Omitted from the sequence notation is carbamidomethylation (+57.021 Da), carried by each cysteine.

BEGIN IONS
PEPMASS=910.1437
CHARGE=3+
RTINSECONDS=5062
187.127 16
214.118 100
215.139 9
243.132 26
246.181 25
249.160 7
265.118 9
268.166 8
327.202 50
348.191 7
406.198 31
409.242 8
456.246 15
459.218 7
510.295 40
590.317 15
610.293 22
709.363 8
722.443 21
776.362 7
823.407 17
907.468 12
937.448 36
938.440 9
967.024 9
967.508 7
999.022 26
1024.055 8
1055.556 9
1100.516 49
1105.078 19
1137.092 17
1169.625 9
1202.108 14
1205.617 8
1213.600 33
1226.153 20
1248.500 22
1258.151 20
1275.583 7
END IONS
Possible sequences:
#1 NVLEYLAITEVVDRM(+15.99)EDLVTYVK (highly likely, 90%)
Mods: oxidation on M15
Molecular formula: C122H198N28O40S
Error: +1.9 ppm
Intensity explained: 55%
Bonds covered: 9 of 22
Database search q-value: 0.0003
Precursor neutral mass: 2727.409 Da
Order taken from the database: N1-V2, A7-D17, L18-V19, V22-K23
Peak labels: 214.118 = b2, 215.139 = int. IT, 243.132 = int. LE, 246.181 = y2, 265.118 = int. TY, 327.202 = b3, 348.191 = int. YLA, 406.198 = int. LEY, 409.242 = y3, 456.246 = b4, 510.295 = y4, 722.443 = y6, 999.022 = y17^2, 1055.556 = y18^2, 1137.092 = y19^2, 1226.153 = y21-CH4SO^2, 1258.151 = y21^2

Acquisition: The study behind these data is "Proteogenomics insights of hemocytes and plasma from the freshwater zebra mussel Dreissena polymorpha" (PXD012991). The biological source of the sample is Dreissena polymorpha. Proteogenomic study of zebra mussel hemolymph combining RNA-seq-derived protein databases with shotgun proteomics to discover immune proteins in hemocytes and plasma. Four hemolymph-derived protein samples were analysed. The sample was digested using trypsin. Instrument for these spectra: Q Exactive.